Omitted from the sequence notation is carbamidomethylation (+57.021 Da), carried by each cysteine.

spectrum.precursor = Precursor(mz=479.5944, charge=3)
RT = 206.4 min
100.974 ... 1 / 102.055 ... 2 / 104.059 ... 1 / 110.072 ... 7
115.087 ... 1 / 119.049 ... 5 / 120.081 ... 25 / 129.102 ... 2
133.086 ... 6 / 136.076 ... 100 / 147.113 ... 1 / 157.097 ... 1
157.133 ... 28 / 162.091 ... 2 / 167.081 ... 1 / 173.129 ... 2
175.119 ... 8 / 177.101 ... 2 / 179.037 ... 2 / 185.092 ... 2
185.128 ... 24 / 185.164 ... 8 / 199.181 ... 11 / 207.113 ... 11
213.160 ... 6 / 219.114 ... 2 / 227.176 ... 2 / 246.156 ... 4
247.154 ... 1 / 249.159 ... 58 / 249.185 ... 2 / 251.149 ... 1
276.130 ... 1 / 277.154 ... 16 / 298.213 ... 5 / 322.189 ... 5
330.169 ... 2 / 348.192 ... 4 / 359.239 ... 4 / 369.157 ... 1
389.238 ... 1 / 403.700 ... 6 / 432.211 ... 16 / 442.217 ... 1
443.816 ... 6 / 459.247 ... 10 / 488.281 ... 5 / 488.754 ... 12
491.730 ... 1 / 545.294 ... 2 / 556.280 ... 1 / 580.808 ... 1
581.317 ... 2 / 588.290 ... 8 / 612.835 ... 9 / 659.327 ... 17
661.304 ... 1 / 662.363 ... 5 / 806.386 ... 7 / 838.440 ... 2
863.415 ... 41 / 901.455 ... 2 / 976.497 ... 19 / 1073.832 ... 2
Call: YLALLGFAEHFR (confidence 99%)
Modifications: none
Formula: C70H101N17O16
Calculated mass: 1435.7612 Da
Share of listed intensity explained: 81%
Residues whose order the peaks leave open: Y1-L2
Annotated peaks: immonium E (102.055), immonium H (110.072), immonium F (120.081), immonium Y (136.076), int LA-CO (157.133), y1 (175.119), int LA (185.128), int LL-CO (199.181), int FA (219.114), int LL (227.176), a2 (249.159), b2 (277.154), int LAL (298.213), y2 (322.189), y5++ (330.169), b3 (348.192), y6++ (403.700), y7++ (432.211), y3-NH3 (442.217), y3 (459.247), y8++ (488.754), y9++ (545.294), y10++ (580.808), y4 (588.290), y5 (659.327), y6 (806.386), y7 (863.415), y8 (976.497)

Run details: Species sampled: Homo sapiens. Dissociation method: HCD.